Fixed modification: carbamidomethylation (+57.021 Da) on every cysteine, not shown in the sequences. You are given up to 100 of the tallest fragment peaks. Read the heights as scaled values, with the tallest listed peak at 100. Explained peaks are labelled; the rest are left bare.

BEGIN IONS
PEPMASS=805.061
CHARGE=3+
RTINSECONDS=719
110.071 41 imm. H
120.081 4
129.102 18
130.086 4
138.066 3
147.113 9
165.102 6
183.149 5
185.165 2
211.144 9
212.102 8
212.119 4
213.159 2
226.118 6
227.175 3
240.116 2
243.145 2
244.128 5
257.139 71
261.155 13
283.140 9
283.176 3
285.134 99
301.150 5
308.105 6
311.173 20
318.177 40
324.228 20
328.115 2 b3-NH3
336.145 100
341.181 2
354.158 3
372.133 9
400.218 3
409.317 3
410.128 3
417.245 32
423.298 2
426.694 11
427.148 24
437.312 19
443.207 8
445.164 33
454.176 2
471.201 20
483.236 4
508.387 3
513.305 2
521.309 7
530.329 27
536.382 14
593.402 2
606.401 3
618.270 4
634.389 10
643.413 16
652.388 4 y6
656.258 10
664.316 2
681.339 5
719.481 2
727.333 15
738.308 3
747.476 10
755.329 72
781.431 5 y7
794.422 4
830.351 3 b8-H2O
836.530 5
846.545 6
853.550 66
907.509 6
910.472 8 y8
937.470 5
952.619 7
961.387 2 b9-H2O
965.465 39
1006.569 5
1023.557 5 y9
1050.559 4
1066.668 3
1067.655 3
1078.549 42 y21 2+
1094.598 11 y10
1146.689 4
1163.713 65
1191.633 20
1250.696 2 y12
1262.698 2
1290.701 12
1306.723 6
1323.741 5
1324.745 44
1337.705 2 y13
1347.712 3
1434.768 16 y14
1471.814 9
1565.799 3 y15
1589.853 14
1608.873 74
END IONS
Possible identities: {"QESSSSLEMPSGVALEEGAHVLR": "fairly high, 90%"}
Molecular formula: C100H165N29O38S
Monoisotopic mass: 2412.1591 Da
Explained intensity: 10%
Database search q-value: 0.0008
Order taken from the database: Q1-E2, S3-E8, G12-V13, G18-R23

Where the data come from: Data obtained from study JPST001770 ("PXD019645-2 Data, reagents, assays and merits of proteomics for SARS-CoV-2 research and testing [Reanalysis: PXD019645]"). Proteins were proteolysed with trypsin. Measurements were performed with Orbitrap Fusion Lumos as the instrument.